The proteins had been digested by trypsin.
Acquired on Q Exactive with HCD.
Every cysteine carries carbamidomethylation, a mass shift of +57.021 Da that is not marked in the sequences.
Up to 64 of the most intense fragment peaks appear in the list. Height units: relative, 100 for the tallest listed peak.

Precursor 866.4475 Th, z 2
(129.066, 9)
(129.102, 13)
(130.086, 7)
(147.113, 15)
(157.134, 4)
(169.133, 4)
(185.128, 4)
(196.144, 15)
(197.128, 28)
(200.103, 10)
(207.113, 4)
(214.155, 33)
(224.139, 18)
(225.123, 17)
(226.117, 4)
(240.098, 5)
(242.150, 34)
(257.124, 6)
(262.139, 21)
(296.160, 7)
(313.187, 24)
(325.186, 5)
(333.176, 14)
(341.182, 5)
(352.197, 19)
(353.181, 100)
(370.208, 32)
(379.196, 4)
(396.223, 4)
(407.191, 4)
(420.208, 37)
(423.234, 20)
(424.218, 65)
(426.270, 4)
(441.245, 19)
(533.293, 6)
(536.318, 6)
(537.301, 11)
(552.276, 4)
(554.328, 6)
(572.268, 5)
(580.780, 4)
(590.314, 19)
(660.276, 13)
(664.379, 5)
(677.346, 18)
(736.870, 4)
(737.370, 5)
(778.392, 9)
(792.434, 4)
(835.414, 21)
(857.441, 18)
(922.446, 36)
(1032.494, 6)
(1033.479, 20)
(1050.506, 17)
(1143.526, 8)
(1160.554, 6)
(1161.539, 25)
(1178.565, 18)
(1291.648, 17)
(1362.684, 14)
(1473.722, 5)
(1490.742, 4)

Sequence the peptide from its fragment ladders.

The precursor is at m/z 866.4475, its charge is 2+, and its neutral mass is 1730.880 Da.

y series, C-terminal residue first, counted from water plus a proton (19.018):
y1 147.113: +128.095 = K
y2 262.139: +115.026 = D
y3 333.176: +71.037 = A
y4 420.208: +87.032 = S
y5 533.293: +113.085 = L/I
y6 590.314: +57.021 = G
y7 677.346: +87.032 = S
y8 778.392: +101.046 = T
y9 835.414: +57.022 = G
y10 922.446: +87.032 = S
y11 1050.506: +128.060 = Q
y12 1178.565: +128.059 = Q
y13 1291.648: +113.083 = L/I
y14 1362.684: +71.036 = A
y15 1490.742: +128.058 = Q
Delta mass, final y ion to intact peptide (MH+): 241.15 = a gap that fits L/I + Q (order open)

From the N-terminus, the b series, with one proton (1.007) as its origin:
b2 242.150: +241.143 = a gap that fits L/I + Q (order open)
b3 370.208: +128.058 = Q
b4 441.245: +71.037 = A
b5 554.328: +113.083 = L/I

The steps fix <gap 241.143>QALQQSGTSGLSADK, where a mass stands for residues that they leave open. L is written for L/I.

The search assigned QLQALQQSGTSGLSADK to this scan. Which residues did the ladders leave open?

QL weighs 241.143, for the gap of 241.143.
Peptide mass: 1730.880 Da (calculated).

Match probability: 99%
Peak annotations: 147.113 = y(1), 262.139 = y(2), 333.176 = y(3), 420.208 = y(4), 533.293 = y(5), 590.314 = y(6), 677.346 = y(7), 778.392 = y(8), 835.414 = y(9), 922.446 = y(10), 1050.506 = y(11), 1178.565 = y(12), 1291.648 = y(13), 1362.684 = y(14), 1490.742 = y(15), 242.150 = b(2), 370.208 = b(3), 441.245 = b(4), 554.328 = b(5), 129.102 = y(1)-H2O, 130.086 = y(1)-NH3, 1032.494 = y(11)-H2O, 1033.479 = y(11)-NH3, 1160.554 = y(12)-H2O, 1161.539 = y(12)-NH3, 580.780 = y(12)-H2O^2, 1473.722 = y(15)-NH3, 736.870 = y(15)-H2O^2, 224.139 = b(2)-H2O, 225.123 = b(2)-NH3, 352.197 = b(3)-H2O, 353.181 = b(3)-NH3, 423.234 = b(4)-H2O, 424.218 = b(4)-NH3, 536.318 = b(5)-H2O, 537.301 = b(5)-NH3, 664.379 = b(6)-H2O, 792.434 = b(7)-H2O, 214.155 = a(2), 857.441 = prec-H2O^2, 157.134 = internal AL-CO, 185.128 = internal AL, 200.103 = internal QA, 257.124 = internal QQ, 313.187 = internal LQA, 426.270 = internal LQAL, 737.370 = y(15)-H2O^2 isotope